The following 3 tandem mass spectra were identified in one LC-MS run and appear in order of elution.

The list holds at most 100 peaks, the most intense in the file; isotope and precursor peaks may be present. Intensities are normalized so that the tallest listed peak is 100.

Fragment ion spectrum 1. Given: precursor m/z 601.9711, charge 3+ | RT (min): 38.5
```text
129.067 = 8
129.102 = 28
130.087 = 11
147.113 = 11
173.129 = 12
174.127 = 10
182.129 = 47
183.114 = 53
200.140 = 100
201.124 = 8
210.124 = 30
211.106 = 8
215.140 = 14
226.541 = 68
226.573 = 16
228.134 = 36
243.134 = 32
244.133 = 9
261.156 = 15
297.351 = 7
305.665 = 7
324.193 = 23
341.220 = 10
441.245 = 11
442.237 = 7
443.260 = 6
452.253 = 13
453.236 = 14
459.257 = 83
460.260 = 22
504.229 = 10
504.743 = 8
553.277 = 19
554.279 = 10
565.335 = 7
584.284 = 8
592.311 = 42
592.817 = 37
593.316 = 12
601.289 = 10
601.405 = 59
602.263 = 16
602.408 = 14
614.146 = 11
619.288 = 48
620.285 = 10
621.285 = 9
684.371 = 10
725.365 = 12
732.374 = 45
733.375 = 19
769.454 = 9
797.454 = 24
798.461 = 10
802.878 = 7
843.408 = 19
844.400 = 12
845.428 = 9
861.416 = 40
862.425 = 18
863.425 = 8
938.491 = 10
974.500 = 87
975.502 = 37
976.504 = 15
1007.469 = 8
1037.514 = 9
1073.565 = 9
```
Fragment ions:
m/z 553.277: y5
m/z 1007.469: y10
m/z 504.229: y10^2
m/z 201.124: b2
m/z 684.371: b6
m/z 797.454: b7
m/z 843.408: y16-NH3^2
m/z 183.114: b2-H2O
m/z 173.129: a2
m/z 769.454: a7
m/z 554.279: y5 iso1
m/z 798.461: b7 iso1
Peptide candidates:
1) TVERPTLPGDNAGSSFR 90%
Order not shown by the fragments: T1-V2, E3-T6, P8-A12, G13-R17
Looks chimeric with: QVLELC[Carbamidomethyl]PTNK, charge 2, m/z 601.32; its peaks: y1 147.113, b2 228.134, y2 261.156, b3 341.220, y4 459.257, y5 619.288, y6 732.374, y7 861.416, y8 974.500, y9 1073.565

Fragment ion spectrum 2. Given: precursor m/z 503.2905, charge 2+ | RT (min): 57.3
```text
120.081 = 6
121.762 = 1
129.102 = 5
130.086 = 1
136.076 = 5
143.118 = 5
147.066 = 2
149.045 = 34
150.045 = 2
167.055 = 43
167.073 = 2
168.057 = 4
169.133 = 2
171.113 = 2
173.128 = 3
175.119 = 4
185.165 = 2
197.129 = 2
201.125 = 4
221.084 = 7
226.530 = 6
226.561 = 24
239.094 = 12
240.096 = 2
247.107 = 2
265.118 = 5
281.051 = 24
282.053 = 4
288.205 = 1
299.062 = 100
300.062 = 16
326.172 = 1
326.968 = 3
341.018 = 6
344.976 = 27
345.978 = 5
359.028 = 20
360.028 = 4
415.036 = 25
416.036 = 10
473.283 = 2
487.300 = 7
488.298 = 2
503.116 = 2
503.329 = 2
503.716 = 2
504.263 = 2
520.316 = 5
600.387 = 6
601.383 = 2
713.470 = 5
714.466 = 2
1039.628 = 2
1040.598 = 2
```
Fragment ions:
m/z 175.119: y1
m/z 288.205: y2
m/z 487.300: y4
m/z 600.387: y5
m/z 713.470: y6
m/z 265.118: a2
m/z 136.076: imm. Y
Peptide candidates:
1) EYLLAQIR 85%
Order not shown by the fragments: E1-Y2, A5-Q6
Looks chimeric with: GLTVVPVELKGQLR, charge 3, m/z 503.64; its peaks: b2 171.113, y4 473.283, y5 601.383, y6 714.466, y9 1039.628

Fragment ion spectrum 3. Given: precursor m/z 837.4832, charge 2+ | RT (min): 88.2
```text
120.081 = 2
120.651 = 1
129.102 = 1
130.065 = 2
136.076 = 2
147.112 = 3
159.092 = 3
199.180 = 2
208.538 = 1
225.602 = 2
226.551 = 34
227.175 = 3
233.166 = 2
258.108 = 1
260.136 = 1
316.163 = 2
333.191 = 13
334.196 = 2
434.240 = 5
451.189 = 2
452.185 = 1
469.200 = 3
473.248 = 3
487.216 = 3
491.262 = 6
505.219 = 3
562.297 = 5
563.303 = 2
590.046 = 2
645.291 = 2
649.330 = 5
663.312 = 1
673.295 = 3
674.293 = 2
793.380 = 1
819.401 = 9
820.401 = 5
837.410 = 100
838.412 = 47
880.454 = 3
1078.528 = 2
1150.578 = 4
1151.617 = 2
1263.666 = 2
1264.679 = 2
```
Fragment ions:
m/z 880.454: y8
m/z 1150.578: y11
m/z 1263.666: y12
m/z 227.175: b2
m/z 199.180: a2
m/z 136.076: imm. Y
m/z 1264.679: y12 iso1
Peptide candidates:
1) ILLAINGVVYDVTAGR 90%
Order not shown by the fragments: L3-A4, N6-V8, V9-R16

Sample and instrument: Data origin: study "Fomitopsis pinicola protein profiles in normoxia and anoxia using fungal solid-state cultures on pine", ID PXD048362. Taxon: Fomitopsis pinicola. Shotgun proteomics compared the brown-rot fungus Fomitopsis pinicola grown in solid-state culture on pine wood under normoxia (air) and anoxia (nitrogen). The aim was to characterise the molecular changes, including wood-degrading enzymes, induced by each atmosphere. Peptides were generated by digestion with trypsin. MS instrument: Orbitrap Exploris 480.